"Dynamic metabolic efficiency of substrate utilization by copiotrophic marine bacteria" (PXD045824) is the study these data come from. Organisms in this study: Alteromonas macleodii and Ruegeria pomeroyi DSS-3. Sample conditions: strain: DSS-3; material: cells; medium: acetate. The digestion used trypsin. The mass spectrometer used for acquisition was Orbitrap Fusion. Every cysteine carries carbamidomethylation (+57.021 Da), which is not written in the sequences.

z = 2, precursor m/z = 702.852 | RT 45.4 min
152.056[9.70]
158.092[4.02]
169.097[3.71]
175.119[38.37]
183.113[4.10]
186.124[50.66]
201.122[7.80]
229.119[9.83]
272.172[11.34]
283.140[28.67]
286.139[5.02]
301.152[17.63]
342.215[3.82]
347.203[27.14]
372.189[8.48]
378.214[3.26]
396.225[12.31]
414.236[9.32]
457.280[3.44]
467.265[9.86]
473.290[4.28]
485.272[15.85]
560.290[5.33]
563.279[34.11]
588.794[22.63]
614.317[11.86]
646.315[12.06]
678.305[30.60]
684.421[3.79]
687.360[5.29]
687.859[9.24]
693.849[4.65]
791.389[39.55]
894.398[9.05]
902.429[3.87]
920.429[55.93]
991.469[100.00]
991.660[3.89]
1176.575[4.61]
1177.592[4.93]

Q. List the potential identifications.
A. LDGKAEIDTDTAR
Posterior probability: 99%
Other candidates: none close

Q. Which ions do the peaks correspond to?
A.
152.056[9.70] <?>
158.092[4.02] <y_1-NH3>
169.097[3.71] <?>
175.119[38.37] <y_1>
183.113[4.10] <?>
186.124[50.66] <internal GK>
201.122[7.80] <a_2>
229.119[9.83] <b_2>
272.172[11.34] <?>
283.140[28.67] <?>
286.139[5.02] <b_3>
301.152[17.63] <internal DGK>
342.215[3.82] <?>
347.203[27.14] <y_3>
372.189[8.48] <internal DGKA>
378.214[3.26] <?>
396.225[12.31] <b_4-H2O>
414.236[9.32] <b_4>
457.280[3.44] <a_5>
467.265[9.86] <b_5-H2O>
473.290[4.28] <?>
485.272[15.85] <b_5>
560.290[5.33] <y_10^2>
563.279[34.11] <y_5>
588.794[22.63] <y_11^2>
614.317[11.86] <b_6>
646.315[12.06] <y_12^2>
678.305[30.60] <y_6>
684.421[3.79] <?>
687.360[5.29] <?>
687.859[9.24] <?>
693.849[4.65] <prec-H2O^2>
791.389[39.55] <y_7>
894.398[9.05] <?>
902.429[3.87] <y_8-H2O>
920.429[55.93] <y_8>
991.469[100.00] <y_9>
991.660[3.89] <?>
1176.575[4.61] <y_11>
1177.592[4.93] <?>

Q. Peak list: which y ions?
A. y1, y3, y5, y6, y7, y8, y9, y10, y11 and y12.

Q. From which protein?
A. UPF0262 protein SPOA0072 (SPOA0072, Q5LLF5, Ruegeria pomeroyi), residues 136 to 148.

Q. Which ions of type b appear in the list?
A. b2, b3, b4, b5 and b6.

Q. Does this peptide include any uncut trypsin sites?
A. Number missed: 1, directly after K4.